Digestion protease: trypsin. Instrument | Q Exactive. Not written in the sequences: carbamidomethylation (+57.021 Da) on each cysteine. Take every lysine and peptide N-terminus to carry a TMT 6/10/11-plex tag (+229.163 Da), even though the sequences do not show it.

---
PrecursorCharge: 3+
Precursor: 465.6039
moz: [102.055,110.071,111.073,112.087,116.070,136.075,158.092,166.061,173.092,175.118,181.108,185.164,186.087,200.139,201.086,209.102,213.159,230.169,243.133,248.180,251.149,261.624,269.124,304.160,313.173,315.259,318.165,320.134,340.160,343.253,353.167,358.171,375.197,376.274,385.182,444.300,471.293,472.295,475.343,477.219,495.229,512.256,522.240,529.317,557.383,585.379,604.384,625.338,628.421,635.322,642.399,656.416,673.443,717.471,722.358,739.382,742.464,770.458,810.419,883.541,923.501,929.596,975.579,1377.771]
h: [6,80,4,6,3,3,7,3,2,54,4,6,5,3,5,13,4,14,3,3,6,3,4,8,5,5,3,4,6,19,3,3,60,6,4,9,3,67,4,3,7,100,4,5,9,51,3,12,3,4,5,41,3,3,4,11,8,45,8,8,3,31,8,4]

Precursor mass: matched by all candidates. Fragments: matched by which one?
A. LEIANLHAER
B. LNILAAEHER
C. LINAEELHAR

(A)
Matching b and y ions: 15 for A, 3 for B and 5 for C.

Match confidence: 0.99
Peak labels: 102.055 = imm(E), 110.071 = imm(H), 111.073 = imm(H) 13C, 112.087 = imm(R-NH3), 158.092 = y1-NH3, 173.092 = internal AE-CO, 175.118 = y1, 181.108 = internal HA-CO, 186.087 = internal AN, 201.086 = internal AE, 209.102 = internal HA, 230.169 = tag ion, 243.133 = internal EI, 251.149 = internal LH, 304.160 = y2, 313.173 = y5²⁺, 315.259 = a1, 343.253 = b1, 358.171 = y3-NH3, 375.197 = y3, 444.300 = a2, 472.295 = b2, 495.229 = y4-NH3, 512.256 = y4, 557.383 = a3, 585.379 = b3, 625.338 = y5, 628.421 = a4, 656.416 = b4, 722.358 = y6-NH3, 739.382 = y6, 742.464 = a5, 770.458 = b5, 810.419 = y7, 883.541 = b6, 923.501 = y8